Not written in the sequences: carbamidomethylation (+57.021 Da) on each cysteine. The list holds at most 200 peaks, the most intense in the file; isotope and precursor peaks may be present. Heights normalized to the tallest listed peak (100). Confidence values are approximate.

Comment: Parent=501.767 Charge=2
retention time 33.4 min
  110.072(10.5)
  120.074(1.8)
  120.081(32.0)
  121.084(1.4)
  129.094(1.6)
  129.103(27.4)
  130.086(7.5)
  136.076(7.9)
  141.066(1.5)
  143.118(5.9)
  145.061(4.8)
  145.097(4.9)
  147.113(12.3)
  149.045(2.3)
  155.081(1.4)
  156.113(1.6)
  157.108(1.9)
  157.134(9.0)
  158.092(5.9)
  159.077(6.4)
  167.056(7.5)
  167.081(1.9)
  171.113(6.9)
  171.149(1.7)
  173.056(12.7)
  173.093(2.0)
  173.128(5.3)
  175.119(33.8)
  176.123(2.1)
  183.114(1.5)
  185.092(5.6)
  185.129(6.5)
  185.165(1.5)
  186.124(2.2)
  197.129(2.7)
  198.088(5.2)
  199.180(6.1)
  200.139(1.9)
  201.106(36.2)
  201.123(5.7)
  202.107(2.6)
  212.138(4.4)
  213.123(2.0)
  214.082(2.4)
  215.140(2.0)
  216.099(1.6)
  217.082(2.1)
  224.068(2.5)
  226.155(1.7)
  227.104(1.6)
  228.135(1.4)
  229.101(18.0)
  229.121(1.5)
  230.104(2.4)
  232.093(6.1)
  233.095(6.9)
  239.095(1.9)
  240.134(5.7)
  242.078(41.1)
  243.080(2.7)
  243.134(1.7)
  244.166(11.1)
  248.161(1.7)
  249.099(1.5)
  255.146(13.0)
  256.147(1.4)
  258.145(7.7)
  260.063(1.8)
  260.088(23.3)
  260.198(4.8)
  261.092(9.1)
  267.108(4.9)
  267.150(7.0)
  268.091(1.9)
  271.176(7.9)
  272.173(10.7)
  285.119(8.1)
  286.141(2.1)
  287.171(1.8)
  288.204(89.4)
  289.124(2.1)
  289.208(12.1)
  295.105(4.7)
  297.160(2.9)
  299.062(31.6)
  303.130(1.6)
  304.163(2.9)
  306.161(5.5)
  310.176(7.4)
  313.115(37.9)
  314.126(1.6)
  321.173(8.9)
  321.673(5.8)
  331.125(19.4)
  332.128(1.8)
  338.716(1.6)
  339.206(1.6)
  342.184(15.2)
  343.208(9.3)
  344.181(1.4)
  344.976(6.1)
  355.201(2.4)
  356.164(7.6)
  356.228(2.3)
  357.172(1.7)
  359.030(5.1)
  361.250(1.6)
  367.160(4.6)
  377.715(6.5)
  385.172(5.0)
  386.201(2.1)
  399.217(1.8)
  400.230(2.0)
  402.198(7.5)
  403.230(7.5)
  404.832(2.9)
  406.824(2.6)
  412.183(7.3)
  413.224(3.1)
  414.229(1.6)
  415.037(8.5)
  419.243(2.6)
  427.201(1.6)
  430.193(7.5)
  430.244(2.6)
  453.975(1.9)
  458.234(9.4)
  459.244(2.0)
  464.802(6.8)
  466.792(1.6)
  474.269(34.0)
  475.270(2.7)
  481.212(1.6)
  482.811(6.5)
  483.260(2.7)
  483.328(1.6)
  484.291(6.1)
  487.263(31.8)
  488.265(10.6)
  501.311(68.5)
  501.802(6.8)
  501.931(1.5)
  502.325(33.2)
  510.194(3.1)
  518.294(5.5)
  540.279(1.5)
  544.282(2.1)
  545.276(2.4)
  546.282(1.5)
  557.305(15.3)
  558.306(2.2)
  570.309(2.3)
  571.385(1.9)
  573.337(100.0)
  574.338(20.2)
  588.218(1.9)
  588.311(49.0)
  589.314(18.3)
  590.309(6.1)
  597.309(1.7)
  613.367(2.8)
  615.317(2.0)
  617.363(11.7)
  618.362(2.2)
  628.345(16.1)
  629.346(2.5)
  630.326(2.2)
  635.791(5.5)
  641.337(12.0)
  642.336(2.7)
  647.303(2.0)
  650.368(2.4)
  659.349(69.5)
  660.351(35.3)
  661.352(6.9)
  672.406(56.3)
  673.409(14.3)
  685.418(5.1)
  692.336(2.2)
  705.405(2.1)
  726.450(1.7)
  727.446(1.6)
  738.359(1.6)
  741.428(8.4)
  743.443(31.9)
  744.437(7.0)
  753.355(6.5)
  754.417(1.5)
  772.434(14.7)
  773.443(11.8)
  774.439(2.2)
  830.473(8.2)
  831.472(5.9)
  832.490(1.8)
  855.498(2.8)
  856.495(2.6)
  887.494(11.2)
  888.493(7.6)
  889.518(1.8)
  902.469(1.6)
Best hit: DGSAVVADLR
Conf.: confident
PTMs: none; Chemical formula: C41H71N13O16; Calculated mass: 1001.5142 Da; Intensity explained: 39%
What each peak is: y5+ (573.337) | y2+ (288.204) | y6+ (672.406) | b3-H2O+ (242.078) | b4-H2O+ (313.115) | y4+ (474.269) | y1+ (175.119) | y7+ (743.443) | b3+ (260.088) | y5+ isotope (574.338) | b4+ (331.125) | y6+ isotope (673.409) | b2+ (173.056) | y2+ isotope (289.208) | y9+ (887.494) | b3+ isotope (261.092) | y8+ (830.473) | y2-NH3+ (271.176) | int. SAV (258.145) | y9+ isotope (888.493) | y3+ (403.230) | b5+ (430.193) | a5+ (402.198) | b5-H2O+ (412.183) | int. AV (171.113) | int. SA (159.077) | a3+ (232.093) | y8+ isotope (831.472) | int. AV-CO (143.118) | y1-NH3+ (158.092) | int. DL-CO (201.123) | int. SAV-H2O (240.134) | int. GSA-H2O (198.088) | a2+ (145.061) | b3-H2O+ isotope (243.080) | y4+ isotope (475.270) | int. VAD (286.141) | y1+ isotope (176.123) | y3-NH3+ (386.201) | y1-H2O+ (157.108) | b4+ isotope (332.128) | y5++ (287.171) | int. GSA (216.099) | a4+ (303.130) | int. DL (229.121) | int. SA-H2O (141.066)

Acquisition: The specimen is from Homo sapiens. For these spectra the fragmentation method was HCD.